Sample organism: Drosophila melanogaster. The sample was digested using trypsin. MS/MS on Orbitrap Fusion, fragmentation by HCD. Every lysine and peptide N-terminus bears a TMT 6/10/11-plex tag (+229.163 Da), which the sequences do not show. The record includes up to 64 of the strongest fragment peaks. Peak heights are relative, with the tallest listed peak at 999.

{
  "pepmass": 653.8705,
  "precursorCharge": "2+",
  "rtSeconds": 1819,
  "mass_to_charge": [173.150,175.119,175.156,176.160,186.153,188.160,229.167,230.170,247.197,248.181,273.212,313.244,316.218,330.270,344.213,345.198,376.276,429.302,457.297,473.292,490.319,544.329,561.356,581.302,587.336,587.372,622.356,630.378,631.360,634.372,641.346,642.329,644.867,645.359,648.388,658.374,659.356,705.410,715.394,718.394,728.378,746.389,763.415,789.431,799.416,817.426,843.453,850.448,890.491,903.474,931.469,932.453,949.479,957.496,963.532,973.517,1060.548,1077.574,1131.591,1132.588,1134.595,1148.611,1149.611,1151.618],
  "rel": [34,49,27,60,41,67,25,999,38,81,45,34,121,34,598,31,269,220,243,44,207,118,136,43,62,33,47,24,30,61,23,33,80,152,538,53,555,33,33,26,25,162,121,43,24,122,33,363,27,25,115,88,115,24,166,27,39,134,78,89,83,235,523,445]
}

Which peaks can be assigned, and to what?
- y1 +K, 376.28
- y2 +N, 490.32
- y3 +A, 561.36
- y4 +S, 648.39
- y5 +D, 763.42
- y6 +S, 850.45
- y7 +I, 963.53
- b1 +N, 344.21
- b2 +I, 457.30
- b3 +S, 544.33
- b4 +D, 659.36
- b5 +S, 746.39
- b6 +A, 817.43
- b7 +N, 931.47
- y2-17, 473.29
- y4-18, 630.38
- y4-17, 631.36
- b4-18, 641.35
- b4-17, 642.33
- b5-18, 728.38
- b6-18, 799.42
- a1, 316.22
- a2, 429.30
- a5, 718.39
- a6, 789.43
- a7, 903.47
- parent-18(2+), 644.87
- parent-17(2+), 645.36
- intact tag, 230.17

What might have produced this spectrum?
1. NISDSANK [99%]